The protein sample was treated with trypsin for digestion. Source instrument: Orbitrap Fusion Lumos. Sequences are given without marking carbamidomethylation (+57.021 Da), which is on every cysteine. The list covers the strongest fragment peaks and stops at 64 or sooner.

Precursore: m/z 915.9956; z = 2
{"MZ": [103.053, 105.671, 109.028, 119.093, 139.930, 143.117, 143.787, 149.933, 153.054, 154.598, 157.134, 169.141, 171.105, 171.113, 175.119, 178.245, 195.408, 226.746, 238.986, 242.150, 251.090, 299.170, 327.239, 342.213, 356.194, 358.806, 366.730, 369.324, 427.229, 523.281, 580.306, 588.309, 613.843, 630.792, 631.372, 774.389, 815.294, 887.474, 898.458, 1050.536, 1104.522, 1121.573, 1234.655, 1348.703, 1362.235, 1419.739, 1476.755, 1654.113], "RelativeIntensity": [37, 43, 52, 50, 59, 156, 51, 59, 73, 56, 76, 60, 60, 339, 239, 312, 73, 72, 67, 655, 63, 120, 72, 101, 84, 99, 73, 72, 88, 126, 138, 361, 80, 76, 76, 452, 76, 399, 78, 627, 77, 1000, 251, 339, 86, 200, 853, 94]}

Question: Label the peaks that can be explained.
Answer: 143.117 = a2+, 171.113 = b2+, 175.119 = y1+, 242.150 = b3+, 299.170 = ANI internal, 356.194 = IGAN internal, 580.306 = b7-NH3+, 588.309 = y5+, 774.389 = y6+, 887.474 = y7+, 1050.536 = y8+, 1121.573 = y9+, 1234.655 = y10+, 1348.703 = y11+, 1419.739 = y12+, 1476.755 = y13+

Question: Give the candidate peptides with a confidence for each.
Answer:
#1 GLAIGANIAYLWGNLER [0.99]

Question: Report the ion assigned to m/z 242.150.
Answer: m/z 242.150 represents b3+, namely the first 3 residues (GLA), charge 1+.